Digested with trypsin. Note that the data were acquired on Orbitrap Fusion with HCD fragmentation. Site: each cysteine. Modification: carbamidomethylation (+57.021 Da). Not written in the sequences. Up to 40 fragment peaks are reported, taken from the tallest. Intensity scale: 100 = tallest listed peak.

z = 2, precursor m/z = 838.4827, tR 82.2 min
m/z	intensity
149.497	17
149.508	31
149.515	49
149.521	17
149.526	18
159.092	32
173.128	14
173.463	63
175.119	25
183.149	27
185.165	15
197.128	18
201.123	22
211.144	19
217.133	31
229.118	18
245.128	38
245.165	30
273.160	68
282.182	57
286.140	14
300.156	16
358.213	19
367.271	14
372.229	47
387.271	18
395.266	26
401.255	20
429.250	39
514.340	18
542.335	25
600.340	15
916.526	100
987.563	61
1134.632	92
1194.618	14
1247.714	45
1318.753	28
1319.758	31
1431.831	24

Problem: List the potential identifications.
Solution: {"FPLALFAPLGFDLVR": "very strong"}

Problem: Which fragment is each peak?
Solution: y8 = 916.526, y10 = 1134.632, y9 = 987.563, int. PLA = 282.182, y11 = 1247.714, b4 = 429.250, b2 = 245.128, a2 = 217.133, y12 13C = 1319.758, y12 = 1318.753, int. PL-CO = 183.149, int. PLAL = 395.266, y1 = 175.119, b5 = 542.335, y13 = 1431.831, int. DL-CO = 201.123, a4 = 401.255, int. PL = 211.144, b3 = 358.213, a5 = 514.340, y3 = 387.271, int. DL = 229.118

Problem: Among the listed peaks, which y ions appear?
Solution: y1, y3, y8, y9, y10, y11, y12 and y13.

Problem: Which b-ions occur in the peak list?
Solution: b2, b3, b4 and b5.

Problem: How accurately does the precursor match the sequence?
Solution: The m/z should be 838.4822 in theory, so the error is +0.7 ppm.

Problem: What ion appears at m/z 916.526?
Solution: The peak at m/z 916.526 is y8: the last 8 residues (PLGFDLVR), charge 1+.